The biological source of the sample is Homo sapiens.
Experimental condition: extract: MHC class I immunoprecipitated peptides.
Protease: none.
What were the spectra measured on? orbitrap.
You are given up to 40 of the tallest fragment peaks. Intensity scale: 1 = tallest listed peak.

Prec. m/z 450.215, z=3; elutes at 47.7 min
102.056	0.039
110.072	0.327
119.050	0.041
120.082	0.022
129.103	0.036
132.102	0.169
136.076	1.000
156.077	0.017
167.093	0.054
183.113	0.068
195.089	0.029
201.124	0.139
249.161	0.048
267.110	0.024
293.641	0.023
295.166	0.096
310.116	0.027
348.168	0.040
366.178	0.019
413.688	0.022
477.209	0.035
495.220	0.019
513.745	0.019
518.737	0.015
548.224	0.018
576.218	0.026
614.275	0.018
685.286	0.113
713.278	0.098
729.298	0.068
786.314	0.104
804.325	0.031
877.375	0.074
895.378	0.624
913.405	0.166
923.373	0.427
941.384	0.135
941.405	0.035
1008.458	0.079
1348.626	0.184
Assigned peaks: 102.056 a1; 110.072 imm. H; 132.102 y1; 136.076 imm. Y; 167.093 internal-GH-CO; 195.089 internal-GH; 201.124 a2; 267.110 internal-HE; 295.166 y2; 310.116 internal-HDG; 348.168 b3-H2O; 366.178 b3; 477.209 b4-H2O; 495.220 b4; 518.737 b9-H2O²⁺; 614.275 b5-H2O; 729.298 b6-H2O; 786.314 b7-H2O; 804.325 b7; 923.373 b8-H2O; 941.384 b8; 1348.626 precursor
Possible identities:
1. EVHEHDGHLYL (prob. 99%)
Mods: none
Calculated mass: 1347.6208 Da
Bonds covered: 6 of 10
Protein: Adipocyte plasma membrane-associated protein (APMAP, Q9HDC9)
Measured neutral mass: 1347.623 Da